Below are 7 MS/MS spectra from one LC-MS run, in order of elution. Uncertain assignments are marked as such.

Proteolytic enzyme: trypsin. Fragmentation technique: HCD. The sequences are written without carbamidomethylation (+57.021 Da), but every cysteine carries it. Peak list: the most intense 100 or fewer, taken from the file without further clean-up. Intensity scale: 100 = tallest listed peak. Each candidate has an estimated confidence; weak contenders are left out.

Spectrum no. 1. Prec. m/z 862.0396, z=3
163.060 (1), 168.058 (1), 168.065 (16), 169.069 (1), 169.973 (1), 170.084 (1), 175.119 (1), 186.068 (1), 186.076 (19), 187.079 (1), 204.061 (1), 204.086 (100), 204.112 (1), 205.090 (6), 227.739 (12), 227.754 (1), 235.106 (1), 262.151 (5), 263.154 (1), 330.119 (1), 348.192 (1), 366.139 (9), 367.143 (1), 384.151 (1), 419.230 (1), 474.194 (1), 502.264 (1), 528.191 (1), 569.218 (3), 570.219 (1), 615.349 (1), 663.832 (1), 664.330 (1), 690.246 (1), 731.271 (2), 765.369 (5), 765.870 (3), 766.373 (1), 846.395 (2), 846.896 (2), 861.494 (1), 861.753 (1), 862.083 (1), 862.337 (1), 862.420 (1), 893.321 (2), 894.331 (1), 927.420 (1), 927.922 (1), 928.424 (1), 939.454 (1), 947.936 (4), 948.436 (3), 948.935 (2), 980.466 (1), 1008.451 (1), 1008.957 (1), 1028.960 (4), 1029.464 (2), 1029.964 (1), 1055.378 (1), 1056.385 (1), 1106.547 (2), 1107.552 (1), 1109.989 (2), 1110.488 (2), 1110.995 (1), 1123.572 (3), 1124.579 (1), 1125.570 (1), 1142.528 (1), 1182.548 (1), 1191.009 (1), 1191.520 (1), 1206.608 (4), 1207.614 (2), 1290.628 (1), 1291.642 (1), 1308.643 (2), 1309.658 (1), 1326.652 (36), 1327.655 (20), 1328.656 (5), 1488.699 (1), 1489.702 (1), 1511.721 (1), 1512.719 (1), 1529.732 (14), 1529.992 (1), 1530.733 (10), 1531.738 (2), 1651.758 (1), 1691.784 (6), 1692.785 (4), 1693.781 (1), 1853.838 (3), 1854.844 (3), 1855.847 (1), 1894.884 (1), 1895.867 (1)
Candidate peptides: unidentified

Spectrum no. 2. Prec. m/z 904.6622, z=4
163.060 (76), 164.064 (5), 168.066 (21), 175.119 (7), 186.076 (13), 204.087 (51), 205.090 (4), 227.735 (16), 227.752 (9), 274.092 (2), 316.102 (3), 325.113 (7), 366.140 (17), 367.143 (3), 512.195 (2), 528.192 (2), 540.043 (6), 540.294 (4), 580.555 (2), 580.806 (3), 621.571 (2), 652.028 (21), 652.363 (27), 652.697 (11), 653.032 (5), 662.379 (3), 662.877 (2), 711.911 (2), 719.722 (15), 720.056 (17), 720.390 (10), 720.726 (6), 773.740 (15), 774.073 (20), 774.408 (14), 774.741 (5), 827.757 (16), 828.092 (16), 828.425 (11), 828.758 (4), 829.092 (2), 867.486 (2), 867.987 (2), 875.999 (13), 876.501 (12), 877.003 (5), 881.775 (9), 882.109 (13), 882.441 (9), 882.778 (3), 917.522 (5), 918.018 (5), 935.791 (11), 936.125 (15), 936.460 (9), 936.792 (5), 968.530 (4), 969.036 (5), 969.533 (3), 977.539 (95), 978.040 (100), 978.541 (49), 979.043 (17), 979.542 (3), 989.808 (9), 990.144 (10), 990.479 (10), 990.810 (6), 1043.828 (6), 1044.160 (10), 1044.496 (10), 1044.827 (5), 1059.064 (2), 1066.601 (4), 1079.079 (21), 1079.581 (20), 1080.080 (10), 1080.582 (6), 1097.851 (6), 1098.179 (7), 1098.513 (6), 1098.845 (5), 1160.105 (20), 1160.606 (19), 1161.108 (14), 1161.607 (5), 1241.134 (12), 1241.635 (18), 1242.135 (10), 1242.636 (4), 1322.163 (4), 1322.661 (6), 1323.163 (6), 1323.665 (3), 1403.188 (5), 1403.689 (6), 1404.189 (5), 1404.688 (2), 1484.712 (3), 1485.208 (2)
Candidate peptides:
1) LTNVTRPTGVVTSLHR with an N-glycan of about 1865 Da, composition not settled | 90%
What each peak is: {"175.119": "y(1)", "1066.601": "y(10)", "662.379": "y(12)^2", "711.911": "y(13)^2", "168.066": "HexNAc-2H2O", "186.076": "HexNAc-H2O", "204.087": "HexNAc", "366.140": "HexHexNAc", "528.192": "Hex2HexNAc", "540.043": "Y2^4", "580.555": "Y3^4", "652.028": "Y1^3", "719.722": "Y2^3", "773.740": "Y3^3", "827.757": "Y4^3", "875.999": "Y0^2", "881.775": "Y5^3", "977.539": "Y1^2", "1079.079": "Y2^2", "1160.105": "Y3^2", "1241.134": "Y4^2", "1322.163": "Y5^2", "205.090": "HexNAc iso1", "367.143": "HexHexNAc iso1", "540.294": "Y2^4 iso1", "580.806": "Y3^4 iso1", "652.363": "Y1^3 iso1", "652.697": "Y1^3 iso2", "653.032": "Y1^3 iso3", "662.877": "y(12)^2 iso1", "720.056": "Y2^3 iso1", "720.390": "Y2^3 iso2", "720.726": "Y2^3 iso3", "774.073": "Y3^3 iso1", "774.408": "Y3^3 iso2", "774.741": "Y3^3 iso3", "828.092": "Y4^3 iso1", "828.425": "Y4^3 iso2", "828.758": "Y4^3 iso3", "876.501": "Y0^2 iso1", "877.003": "Y0^2 iso2", "882.109": "Y5^3 iso1", "882.441": "Y5^3 iso2", "882.778": "Y5^3 iso3", "978.040": "Y1^2 iso1", "978.541": "Y1^2 iso2", "979.043": "Y1^2 iso3", "1079.581": "Y2^2 iso1", "1080.080": "Y2^2 iso2", "1080.582": "Y2^2 iso3", "1160.606": "Y3^2 iso1", "1161.108": "Y3^2 iso2", "1161.607": "Y3^2 iso3", "1241.635": "Y4^2 iso1", "1242.135": "Y4^2 iso2", "1242.636": "Y4^2 iso3", "1322.661": "Y5^2 iso1", "1323.163": "Y5^2 iso2", "1323.665": "Y5^2 iso3"}

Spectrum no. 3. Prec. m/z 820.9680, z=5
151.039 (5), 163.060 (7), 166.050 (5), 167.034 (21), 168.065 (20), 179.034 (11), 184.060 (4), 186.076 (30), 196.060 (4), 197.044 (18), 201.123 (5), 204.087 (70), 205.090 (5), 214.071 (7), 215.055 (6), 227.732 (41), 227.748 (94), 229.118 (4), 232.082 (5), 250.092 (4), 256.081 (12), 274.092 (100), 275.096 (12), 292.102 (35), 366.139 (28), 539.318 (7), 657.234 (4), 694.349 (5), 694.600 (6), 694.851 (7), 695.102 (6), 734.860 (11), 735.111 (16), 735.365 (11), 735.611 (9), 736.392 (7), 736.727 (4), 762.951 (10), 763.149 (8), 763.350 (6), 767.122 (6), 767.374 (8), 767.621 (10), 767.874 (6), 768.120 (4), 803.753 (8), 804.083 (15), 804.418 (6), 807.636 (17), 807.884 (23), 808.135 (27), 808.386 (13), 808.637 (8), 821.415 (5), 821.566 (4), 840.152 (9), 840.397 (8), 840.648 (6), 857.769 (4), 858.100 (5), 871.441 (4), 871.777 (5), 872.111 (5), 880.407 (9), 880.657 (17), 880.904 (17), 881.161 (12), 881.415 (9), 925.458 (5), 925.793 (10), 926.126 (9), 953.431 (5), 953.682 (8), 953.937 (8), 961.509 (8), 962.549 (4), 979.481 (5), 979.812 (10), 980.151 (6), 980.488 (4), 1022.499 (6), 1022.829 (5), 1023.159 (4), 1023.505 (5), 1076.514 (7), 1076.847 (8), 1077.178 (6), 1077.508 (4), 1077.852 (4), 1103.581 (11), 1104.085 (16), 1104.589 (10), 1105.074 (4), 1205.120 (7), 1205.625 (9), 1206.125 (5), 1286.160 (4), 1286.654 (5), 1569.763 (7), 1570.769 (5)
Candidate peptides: no confident match

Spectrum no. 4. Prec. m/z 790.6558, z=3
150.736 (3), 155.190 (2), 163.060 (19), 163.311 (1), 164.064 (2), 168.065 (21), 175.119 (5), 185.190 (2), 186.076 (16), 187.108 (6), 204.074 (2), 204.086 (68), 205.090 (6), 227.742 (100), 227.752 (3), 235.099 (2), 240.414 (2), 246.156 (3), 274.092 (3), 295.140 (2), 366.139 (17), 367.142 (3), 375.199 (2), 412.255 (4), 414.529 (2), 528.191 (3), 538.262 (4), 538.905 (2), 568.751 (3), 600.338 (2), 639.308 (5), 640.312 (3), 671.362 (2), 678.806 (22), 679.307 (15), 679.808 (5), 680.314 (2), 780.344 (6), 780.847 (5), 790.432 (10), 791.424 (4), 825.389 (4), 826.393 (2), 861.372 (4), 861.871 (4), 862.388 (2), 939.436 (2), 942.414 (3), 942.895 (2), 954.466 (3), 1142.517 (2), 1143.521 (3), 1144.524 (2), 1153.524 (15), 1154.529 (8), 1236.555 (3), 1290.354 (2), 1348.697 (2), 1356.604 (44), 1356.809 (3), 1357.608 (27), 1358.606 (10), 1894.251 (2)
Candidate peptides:
1) DVN[+1216.4229]WTYEAR | 90%
Elemental formula: C97H148N16O52
Intensity explained: 63%
Order not fixed by the main ion series: D1-V2
What each peak is: {"175.119": "y(1)", "246.156": "y(2)", "375.199": "y(3)", "538.262": "y(4)", "639.308": "y(5)", "825.389": "y(6)", "939.436": "y(7)", "187.108": "a(2)", "168.065": "HexNAc-2H2O", "186.076": "HexNAc-H2O", "204.086": "HexNAc", "366.139": "HexHexNAc", "528.191": "Hex2HexNAc", "678.806": "Y1^2", "780.344": "Y2^2", "861.372": "Y3^2", "1153.524": "Y0", "1356.604": "Y1", "205.090": "HexNAc iso1", "367.142": "HexHexNAc iso1", "640.312": "y(5) iso1", "679.307": "Y1^2 iso1", "679.808": "Y1^2 iso2", "680.314": "Y1^2 iso3", "780.847": "Y2^2 iso1", "826.393": "y(6) iso1", "861.871": "Y3^2 iso1", "1154.529": "Y0 iso1", "1357.608": "Y1 iso1", "1358.606": "Y1 iso2"}

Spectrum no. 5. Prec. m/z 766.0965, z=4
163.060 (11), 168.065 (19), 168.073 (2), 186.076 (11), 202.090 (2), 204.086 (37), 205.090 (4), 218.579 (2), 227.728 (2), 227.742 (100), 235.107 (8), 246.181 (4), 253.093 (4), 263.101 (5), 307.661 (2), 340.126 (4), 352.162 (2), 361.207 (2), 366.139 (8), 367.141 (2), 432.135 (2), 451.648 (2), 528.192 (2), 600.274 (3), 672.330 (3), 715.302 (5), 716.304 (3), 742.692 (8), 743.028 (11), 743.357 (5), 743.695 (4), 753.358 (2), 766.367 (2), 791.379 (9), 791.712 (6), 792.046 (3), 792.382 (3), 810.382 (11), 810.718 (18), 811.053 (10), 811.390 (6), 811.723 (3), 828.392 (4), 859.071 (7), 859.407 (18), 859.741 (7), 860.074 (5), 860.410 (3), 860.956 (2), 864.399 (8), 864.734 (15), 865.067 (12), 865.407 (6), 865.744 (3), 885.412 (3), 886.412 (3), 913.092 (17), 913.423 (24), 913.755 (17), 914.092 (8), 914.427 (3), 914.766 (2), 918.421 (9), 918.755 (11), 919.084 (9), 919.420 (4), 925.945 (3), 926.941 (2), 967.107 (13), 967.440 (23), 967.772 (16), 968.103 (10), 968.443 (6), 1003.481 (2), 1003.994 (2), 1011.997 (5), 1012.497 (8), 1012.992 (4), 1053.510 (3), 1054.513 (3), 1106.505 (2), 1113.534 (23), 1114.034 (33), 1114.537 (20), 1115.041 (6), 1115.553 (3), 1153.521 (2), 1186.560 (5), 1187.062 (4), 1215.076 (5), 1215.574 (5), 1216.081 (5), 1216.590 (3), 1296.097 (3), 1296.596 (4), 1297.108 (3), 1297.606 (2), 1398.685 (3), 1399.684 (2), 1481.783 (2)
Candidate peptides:
1) DFISHDLGPALAN[+1038.3751]SSHDVK | 90%
Elemental formula: C128H201N27O59
Intensity explained: 58%
Order not fixed by the main ion series: D1-F2, I3-H5, P9-A10, L11-N13, S14-H16, V18-K19
What each peak is: {"246.181": "y(2)", "361.207": "y(3)", "672.330": "y(6)", "263.101": "b(2)", "600.274": "b(5)", "715.302": "b(6)", "828.392": "b(7)", "885.412": "b(8)", "1053.510": "b(10)", "810.382": "b(7)-H2O", "235.107": "a(2)", "168.065": "HexNAc-2H2O", "186.076": "HexNAc-H2O", "204.086": "HexNAc", "366.139": "HexHexNAc", "528.192": "Hex2HexNAc", "742.692": "Y1^3", "791.379": "Y1+Fuc^3", "859.071": "Y2+Fuc^3", "864.399": "Y3^3", "918.421": "Y4^3", "1011.997": "Y0^2", "1113.534": "Y1^2", "1186.560": "Y1+Fuc^2", "1215.076": "Y2^2", "1296.097": "Y3^2", "253.093": "internal-HD", "340.126": "internal-SHD", "352.162": "internal-HDV", "205.090": "HexNAc iso1", "367.141": "HexHexNAc iso1", "716.304": "b(6) iso1", "743.028": "Y1^3 iso1", "743.357": "Y1^3 iso2", "743.695": "Y1^3 iso3", "791.712": "Y1+Fuc^3 iso1", "792.046": "Y1+Fuc^3 iso2", "792.382": "Y1+Fuc^3 iso3", "811.390": "b(7)-H2O iso1", "859.407": "Y2+Fuc^3 iso1", "859.741": "Y2+Fuc^3 iso2", "860.074": "Y2+Fuc^3 iso3", "864.734": "Y3^3 iso1", "865.067": "Y3^3 iso2", "865.407": "Y3^3 iso3", "886.412": "b(8) iso1", "918.755": "Y4^3 iso1", "919.084": "Y4^3 iso2", "919.420": "Y4^3 iso3", "1012.497": "Y0^2 iso1", "1012.992": "Y0^2 iso2", "1054.513": "b(10) iso1", "1114.034": "Y1^2 iso1", "1114.537": "Y1^2 iso2", "1115.041": "Y1^2 iso3", "1187.062": "Y1+Fuc^2 iso1", "1215.574": "Y2^2 iso1", "1216.081": "Y2^2 iso2", "1216.590": "Y2^2 iso3", "1296.596": "Y3^2 iso1", "1297.108": "Y3^2 iso2", "1297.606": "Y3^2 iso3"}

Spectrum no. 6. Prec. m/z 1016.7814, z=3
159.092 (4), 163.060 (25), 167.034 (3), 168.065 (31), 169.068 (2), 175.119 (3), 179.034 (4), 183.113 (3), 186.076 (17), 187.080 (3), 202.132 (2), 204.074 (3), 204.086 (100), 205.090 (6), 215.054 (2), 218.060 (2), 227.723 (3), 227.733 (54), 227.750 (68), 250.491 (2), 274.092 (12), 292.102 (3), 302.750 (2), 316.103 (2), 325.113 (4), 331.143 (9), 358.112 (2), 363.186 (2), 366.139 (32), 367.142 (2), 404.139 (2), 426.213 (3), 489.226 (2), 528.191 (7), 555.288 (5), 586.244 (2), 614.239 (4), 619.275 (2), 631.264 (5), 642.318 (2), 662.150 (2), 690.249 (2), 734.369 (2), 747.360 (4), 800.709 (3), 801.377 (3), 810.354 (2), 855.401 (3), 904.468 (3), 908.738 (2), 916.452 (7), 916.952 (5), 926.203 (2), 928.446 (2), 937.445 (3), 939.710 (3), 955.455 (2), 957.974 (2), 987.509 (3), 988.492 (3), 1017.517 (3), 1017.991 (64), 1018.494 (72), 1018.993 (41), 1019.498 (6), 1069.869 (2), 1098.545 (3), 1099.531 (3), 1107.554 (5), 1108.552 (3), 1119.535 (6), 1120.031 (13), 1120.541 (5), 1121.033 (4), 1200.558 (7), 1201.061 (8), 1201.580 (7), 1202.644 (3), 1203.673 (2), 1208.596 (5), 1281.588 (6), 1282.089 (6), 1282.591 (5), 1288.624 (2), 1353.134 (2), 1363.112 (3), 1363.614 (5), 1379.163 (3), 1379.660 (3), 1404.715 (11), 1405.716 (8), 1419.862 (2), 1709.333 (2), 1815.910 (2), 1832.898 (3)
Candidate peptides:
1) LGCWNPVTGLNGSLTDK plus an N-glycan near 1216 Da; its composition is open | 90%
What each peak is: {"363.186": "y(3)", "734.369": "y(7)", "904.468": "y(9)", "331.143": "b(3)", "631.264": "b(5)", "928.446": "b(8)", "1098.545": "b(10)", "987.509": "y(10)-H2O", "988.492": "y(10)-NH3", "614.239": "b(5)-NH3", "810.354": "b(7)-NH3", "168.065": "HexNAc-2H2O", "186.076": "HexNAc-H2O", "204.086": "HexNAc", "366.139": "HexHexNAc", "528.191": "Hex2HexNAc", "800.709": "Y3^3", "908.738": "Y5^3", "916.452": "Y0^2", "1119.535": "Y2^2", "1200.558": "Y3^2", "1281.588": "Y4^2", "218.060": "internal-GC", "404.139": "internal-GCW", "159.092": "immonium W", "169.068": "HexNAc-2H2O iso1", "187.080": "HexNAc-H2O iso1", "205.090": "HexNAc iso1", "367.142": "HexHexNAc iso1", "916.952": "Y0^2 iso1", "1120.031": "Y2^2 iso1", "1120.541": "Y2^2 iso2", "1121.033": "Y2^2 iso3", "1201.061": "Y3^2 iso1", "1282.089": "Y4^2 iso1", "1282.591": "Y4^2 iso2"}

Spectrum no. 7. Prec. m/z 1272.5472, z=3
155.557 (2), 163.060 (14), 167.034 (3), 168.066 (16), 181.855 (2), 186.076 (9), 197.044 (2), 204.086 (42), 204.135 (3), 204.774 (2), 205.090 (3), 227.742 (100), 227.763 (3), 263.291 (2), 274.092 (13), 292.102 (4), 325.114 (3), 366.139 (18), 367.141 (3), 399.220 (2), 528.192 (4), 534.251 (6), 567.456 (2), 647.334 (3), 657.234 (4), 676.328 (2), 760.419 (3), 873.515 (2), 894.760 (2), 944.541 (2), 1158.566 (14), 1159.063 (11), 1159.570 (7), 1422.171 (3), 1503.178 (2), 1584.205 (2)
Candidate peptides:
1) FEAENISNYTALLLSQDGK, glycosylated (about 1703 Da of glycan, composition uncertain) | 90%
What each peak is: {"204.135": "y(2)", "534.251": "y(5)", "647.334": "y(6)", "760.419": "y(7)", "944.541": "y(9)", "168.066": "HexNAc-2H2O", "186.076": "HexNAc-H2O", "204.086": "HexNAc", "366.139": "HexHexNAc", "528.192": "Hex2HexNAc", "1158.566": "Y1^2", "1422.171": "Y4^2", "1503.178": "Y5^2", "205.090": "HexNAc iso1", "367.141": "HexHexNAc iso1", "1159.063": "Y1^2 iso1", "1159.570": "Y1^2 iso2"}